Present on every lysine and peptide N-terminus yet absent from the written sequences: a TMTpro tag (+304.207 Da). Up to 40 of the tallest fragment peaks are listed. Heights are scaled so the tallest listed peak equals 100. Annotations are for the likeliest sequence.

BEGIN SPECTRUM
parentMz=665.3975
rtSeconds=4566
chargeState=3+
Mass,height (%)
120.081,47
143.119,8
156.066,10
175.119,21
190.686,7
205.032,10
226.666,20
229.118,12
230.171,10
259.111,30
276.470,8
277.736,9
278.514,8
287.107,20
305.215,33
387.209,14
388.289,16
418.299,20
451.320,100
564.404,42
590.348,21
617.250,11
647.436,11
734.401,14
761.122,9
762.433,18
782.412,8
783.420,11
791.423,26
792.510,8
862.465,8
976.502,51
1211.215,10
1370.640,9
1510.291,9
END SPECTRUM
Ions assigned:
451.320: y1+
564.404: y2+
792.510: y4+
418.299: b1+
590.348: b3+
734.401: b5+
791.423: b6+
862.465: b7+
976.502: b9+
229.118: internal LD
305.215: intact tag
Call: LGN(deam)GSGAGGILDLLK
Confidence: confident, 98%
Theoretical neutral mass: 1993.1705 Da
Explained intensity: 50%
Cleavages seen: 9 of 14
Protein match: Histone lysine demethylase PHF8 (PHF8, Q9UPP1)
Position in protein: 718-732
Organism: Homo sapiens
Stretches of unproven order: G2-N3, G4-S5, D12-L13

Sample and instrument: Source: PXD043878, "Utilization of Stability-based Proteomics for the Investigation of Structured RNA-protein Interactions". Sample from Homo sapiens. The digest was prepared with trypsin. Acquired on Orbitrap Exploris 480 with HCD.